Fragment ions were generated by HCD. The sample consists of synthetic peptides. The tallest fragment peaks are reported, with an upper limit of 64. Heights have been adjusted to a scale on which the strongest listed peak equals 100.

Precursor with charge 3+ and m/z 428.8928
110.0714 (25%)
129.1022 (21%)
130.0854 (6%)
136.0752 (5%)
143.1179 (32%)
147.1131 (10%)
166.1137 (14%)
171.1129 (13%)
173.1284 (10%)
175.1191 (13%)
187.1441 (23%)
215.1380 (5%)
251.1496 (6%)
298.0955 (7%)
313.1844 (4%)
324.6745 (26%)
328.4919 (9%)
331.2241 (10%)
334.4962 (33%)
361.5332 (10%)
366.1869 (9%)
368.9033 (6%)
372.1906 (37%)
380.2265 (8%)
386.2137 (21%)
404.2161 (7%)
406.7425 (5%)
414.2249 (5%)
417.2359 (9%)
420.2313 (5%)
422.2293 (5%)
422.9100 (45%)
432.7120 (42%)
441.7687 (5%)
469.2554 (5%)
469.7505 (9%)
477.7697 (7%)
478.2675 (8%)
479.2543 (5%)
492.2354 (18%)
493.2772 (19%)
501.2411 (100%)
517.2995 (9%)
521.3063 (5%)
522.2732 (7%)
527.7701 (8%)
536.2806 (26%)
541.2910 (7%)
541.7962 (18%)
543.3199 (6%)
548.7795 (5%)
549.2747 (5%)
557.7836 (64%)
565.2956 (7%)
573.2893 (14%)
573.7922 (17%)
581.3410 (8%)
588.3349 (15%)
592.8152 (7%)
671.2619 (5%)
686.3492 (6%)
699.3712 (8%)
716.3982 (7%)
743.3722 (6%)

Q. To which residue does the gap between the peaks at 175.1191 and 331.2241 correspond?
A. Peak-to-peak difference 156.1050; matches arginine (R), residue mass 156.1011.

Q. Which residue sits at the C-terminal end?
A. It is arginine (R).

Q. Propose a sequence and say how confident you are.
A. GLIHTDTTDRR
Assignment confidence: high

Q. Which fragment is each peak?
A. 110.0714 [H immonium] | 143.1179 [a2] | 166.1137 [y2²⁺] | 171.1129 [b2] | 175.1191 [y1] | 324.6745 [y5²⁺] | 331.2241 [y2] | 334.4962 [y8³⁺] | 372.1906 [y9³⁺] | 432.7120 [y7²⁺] | 492.2354 [y8-H2O²⁺] | 501.2411 [y8²⁺] | 548.7795 [y9-H2O²⁺] | 549.2747 [y9-NH3²⁺] | 557.7836 [y9²⁺]